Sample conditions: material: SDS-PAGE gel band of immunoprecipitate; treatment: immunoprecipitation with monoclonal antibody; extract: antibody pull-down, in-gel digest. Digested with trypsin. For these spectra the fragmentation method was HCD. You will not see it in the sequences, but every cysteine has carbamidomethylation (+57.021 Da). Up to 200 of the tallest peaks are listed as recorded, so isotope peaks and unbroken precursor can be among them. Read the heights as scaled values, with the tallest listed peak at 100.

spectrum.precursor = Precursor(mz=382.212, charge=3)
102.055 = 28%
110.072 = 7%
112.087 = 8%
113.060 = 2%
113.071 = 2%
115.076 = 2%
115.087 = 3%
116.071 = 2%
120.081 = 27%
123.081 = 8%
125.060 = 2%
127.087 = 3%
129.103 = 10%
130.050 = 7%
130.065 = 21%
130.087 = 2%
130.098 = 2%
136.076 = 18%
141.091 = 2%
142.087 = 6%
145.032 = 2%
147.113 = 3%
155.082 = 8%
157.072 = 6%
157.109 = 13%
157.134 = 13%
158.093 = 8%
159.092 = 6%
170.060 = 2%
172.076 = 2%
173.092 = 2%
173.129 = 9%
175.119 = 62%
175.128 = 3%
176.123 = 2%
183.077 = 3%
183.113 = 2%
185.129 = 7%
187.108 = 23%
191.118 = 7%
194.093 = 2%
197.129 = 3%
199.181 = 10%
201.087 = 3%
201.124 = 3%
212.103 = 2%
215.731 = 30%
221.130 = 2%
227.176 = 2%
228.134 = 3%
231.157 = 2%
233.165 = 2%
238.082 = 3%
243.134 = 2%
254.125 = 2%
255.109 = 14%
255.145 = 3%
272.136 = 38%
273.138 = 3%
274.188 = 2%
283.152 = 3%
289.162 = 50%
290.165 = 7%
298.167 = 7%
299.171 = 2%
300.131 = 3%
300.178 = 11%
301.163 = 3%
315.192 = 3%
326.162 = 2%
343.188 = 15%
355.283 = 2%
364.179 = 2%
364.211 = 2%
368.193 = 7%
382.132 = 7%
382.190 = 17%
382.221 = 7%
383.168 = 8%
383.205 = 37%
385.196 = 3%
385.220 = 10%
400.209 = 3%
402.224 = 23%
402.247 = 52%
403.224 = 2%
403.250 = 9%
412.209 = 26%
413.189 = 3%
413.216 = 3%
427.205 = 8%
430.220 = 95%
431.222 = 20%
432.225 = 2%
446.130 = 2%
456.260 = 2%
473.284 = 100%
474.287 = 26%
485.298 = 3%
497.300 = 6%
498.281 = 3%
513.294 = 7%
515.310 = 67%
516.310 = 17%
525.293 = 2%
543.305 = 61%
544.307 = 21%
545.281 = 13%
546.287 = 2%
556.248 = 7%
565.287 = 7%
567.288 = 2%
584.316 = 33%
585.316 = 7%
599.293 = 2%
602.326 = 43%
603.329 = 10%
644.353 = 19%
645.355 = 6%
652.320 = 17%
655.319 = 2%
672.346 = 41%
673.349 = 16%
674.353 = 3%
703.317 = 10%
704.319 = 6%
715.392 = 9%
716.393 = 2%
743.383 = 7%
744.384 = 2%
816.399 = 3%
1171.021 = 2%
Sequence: RWSLEALNR
Est. probability: 99%
Bond coverage: 7 of 8
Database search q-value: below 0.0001
Protein: Rab-like protein 3 (RABL3, Q5HYI8)
Protein's organism: Homo sapiens
Residues whose order the peaks leave open: R1-W2
Annotation: imm E = 102.055, imm R-NH3 = 112.087, y1-H2O+ = 157.109, int AL-CO = 157.134, y1-NH3+ = 158.093, imm W = 159.092, int EA-CO = 173.092, int SL-CO = 173.129, y1+ = 175.119, y1+ iso1 = 176.123, int EA-H2O = 183.077, int SL-H2O = 183.113, int AL = 185.129, int EA = 201.087, int SL = 201.124, int LN = 228.134, int LE = 243.134, y2-NH3+ = 272.136, y2-NH3+ iso1 = 273.138, y2+ = 289.162, y2+ iso1 = 290.165, int ALN = 299.171, a2+ = 315.192, b2-NH3+ = 326.162, b2+ = 343.188, y3-NH3+ = 385.220, a3+ = 402.224, y3+ = 402.247, a3+ iso1 = 403.224, y3+ iso1 = 403.250, b3-H2O+ = 412.209, b3-NH3+ = 413.189, b3-H2O+ iso1 = 413.216, b3+ = 430.220, b3+ iso1 = 431.222, b3+ iso2 = 432.225, y4-NH3+ = 456.260, y4+ = 473.284, y4+ iso1 = 474.287, a4+ = 515.310, a4+ iso1 = 516.310, b4-H2O+ = 525.293, b4+ = 543.305, b4+ iso1 = 544.307, y5-H2O+ = 584.316, y5-H2O+ iso1 = 585.316, y5+ = 602.326, y5+ iso1 = 603.329, a5+ = 644.353, a5+ iso1 = 645.355, b5-NH3+ = 655.319, b5+ = 672.346, b5+ iso1 = 673.349, b5+ iso2 = 674.353, a6+ = 715.392, a6+ iso1 = 716.393, b6+ = 743.383, b6+ iso1 = 744.384